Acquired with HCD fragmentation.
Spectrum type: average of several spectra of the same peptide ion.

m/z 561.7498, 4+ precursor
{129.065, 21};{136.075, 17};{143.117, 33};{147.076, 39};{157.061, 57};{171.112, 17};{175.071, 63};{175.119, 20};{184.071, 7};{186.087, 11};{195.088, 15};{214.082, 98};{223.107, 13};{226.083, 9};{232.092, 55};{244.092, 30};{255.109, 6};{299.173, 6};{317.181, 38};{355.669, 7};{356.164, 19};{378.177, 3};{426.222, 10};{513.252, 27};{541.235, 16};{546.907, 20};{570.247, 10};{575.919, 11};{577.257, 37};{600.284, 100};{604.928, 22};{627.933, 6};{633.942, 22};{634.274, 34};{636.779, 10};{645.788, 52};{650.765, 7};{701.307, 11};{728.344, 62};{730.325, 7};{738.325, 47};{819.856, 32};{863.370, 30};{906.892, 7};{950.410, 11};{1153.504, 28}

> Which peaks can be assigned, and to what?
imm. Y 136.075; int GL-CO 143.117; a2 147.076; b2-H2O 157.061; int GL 171.112; b2 175.071; y1 175.119; int GQ 186.087; int HG 195.088; b3-H2O 214.082; b3 232.092; y7-H2O^2 355.669; y7-NH3^2 356.164; y4 426.222; y5 513.252; y16^3 546.907; y17^3 575.919; y12^2 577.257; y6 600.284; y18^3 604.928; y19^3 633.942; y19^3 iso1 634.274; y13-H2O^2 636.779; y13^2 645.788; y14-NH3^2 701.307; y7 728.344; y15^2 738.325; y16^2 819.856; y17^2 863.370; y18^2 906.892; y19^2 950.410; y12 1153.504

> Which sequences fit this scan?
SSGLSSSYGQHGSGSHQSSGHGR - 0.99

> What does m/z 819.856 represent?
The peak at m/z 819.856 is assigned to y16^2, which represents the last 16 residues (YGQHGSGSHQSSGHGR), charge 2+.

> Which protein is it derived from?
Hornerin (HRNR, Q86YZ3), residues 745 to 767.

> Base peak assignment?
The peak at m/z 600.284 comes from y6, that is, the last 6 residues (SSGHGR), charge 1+.

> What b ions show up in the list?
b2 and b3.